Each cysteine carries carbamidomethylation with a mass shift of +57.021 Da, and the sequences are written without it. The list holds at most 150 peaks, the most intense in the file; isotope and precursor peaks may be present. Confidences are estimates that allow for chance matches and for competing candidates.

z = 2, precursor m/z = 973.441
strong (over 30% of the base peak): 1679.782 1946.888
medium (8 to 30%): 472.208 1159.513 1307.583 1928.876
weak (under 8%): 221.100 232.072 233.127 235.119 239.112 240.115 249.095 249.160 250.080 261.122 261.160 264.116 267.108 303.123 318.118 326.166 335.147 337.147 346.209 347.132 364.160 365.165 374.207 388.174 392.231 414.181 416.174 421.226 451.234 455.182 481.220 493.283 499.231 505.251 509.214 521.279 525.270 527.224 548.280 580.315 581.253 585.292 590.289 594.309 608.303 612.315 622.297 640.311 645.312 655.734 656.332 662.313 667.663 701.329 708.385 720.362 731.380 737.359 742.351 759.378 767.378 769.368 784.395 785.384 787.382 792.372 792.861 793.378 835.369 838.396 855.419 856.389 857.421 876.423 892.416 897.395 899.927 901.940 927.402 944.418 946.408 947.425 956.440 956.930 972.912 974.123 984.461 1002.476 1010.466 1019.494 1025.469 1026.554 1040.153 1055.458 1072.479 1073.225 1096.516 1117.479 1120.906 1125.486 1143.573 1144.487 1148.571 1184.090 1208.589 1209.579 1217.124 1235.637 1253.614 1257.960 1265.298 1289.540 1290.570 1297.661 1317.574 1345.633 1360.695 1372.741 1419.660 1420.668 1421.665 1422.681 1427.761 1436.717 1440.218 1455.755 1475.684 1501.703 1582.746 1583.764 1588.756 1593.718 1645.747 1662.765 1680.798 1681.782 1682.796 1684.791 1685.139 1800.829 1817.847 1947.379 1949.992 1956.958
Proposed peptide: EHPYLFSQCQAIHCR
Estimated confidence: almost certain
Mods: only the fixed ones
Chemical formula: C84H124N26O24S2
Calculated mass: 1944.8723 Da
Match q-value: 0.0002
Source protein: Leukotriene A-4 hydrolase (LTA4H, P09960)
Location: 128-142
Precursor neutral mass: 1944.867 Da
Identified fragments: 233.13 is internal PY-CO; 235.12 is internal HP; 239.11 is a2+; 240.12 is a2+ M+1; 249.10 is b2-H2O+; 261.12 is internal PY; 261.16 is internal LF; 267.11 is b2+; 318.12 is y2-NH3+; 335.15 is y2+; 364.16 is b3+; 374.21 is internal PYL; 455.18 is y3-NH3+; 472.21 is y3+; 499.23 is a4+; 509.21 is b4-H2O+; 521.28 is internal PYLF; 527.22 is b4+; 585.29 is y4+; 612.32 is a5+; 622.30 is b5-H2O+; 640.31 is b5+; 656.33 is y5+; 701.33 is y11-H2O++; 767.38 is y6-NH3+; 769.37 is b6-H2O+; 784.40 is y6+; 787.38 is b6+; 856.39 is b7-H2O+; 899.93 is y14-H2O++; 927.40 is y7-NH3+; 944.42 is y7+; 984.46 is b8-H2O+; 1002.48 is b8+; 1055.46 is y8-NH3+; 1072.48 is y8+; 1144.49 is b9-H2O+; 1159.51 is y9+; 1289.54 is y10-NH3+; 1290.57 is b10+; 1419.66 is y11+; 1582.75 is y12+; 1593.72 is b13-H2O+; 1662.77 is y13-NH3+; 1679.78 is y13+; 1680.80 is y13+ M+1

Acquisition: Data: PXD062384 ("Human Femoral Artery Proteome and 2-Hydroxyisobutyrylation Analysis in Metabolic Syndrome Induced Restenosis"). Biological source: Homo sapiens. Digestion: trypsin. The data come from timsTOF Pro. These are deconvoluted peaks, so an ion of higher charge, the precursor included, can appear at its 1+ m/z.